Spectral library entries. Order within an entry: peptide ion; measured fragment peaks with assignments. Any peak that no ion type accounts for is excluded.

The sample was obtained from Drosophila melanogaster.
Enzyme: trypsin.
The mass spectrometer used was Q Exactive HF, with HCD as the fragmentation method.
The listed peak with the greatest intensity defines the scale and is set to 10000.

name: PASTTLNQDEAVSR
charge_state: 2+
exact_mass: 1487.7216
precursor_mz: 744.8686
mz_array: [918.429,141.102,1031.513,1320.643,169.097,1132.561,256.129,561.300,804.385,1233.613,676.328,262.151,1391.682,440.214,339.166,432.258,901.405,175.120,238.119,735.862,458.229,361.220,553.301,357.177,1303.611]
intensity_array: [10000,6250,6060,5894,5806,5049,3708,3528,3342,2791,2751,2426,2329,2246,2009,1960,1501,1318,1223,1124,1005,849,773,622,571]
ion: ["y8","a2","y9","y12","b2","y10","b3","y5","y7","y11","y6","y2","y13","b5-H2O","b4-H2O","y4","y8-NH3","y1","b3-H2O","p-H2O²⁺","b5","y3","b6-H2O","b4","y12-NH3"]
Assignment confidence: very high

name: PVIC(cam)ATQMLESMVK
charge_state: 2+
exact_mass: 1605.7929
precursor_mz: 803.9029
mz_array: [169.134,197.129,1297.598,1410.683,1137.568,1066.532,310.212,464.254,147.112,837.421,706.377,330.166,129.102,274.121,312.154,593.297,470.243,130.087,541.278,965.472,1509.745,246.181,901.427,442.251]
intensity_array: [10000,8979,4114,3787,2766,2449,1755,1626,1581,1388,1247,1232,1193,1077,1003,907,523,489,460,441,437,436,413,381]
ion: ["a2","b2","y11","y12","y10","y9","b3","y4","y1","y7","y6","internal LES","y1-H2O","internal IC(cam)","internal LES-H2O","y5","b4","y1-NH3","b5","y8","y13","y2","b8","a4"]
Assignment confidence: very high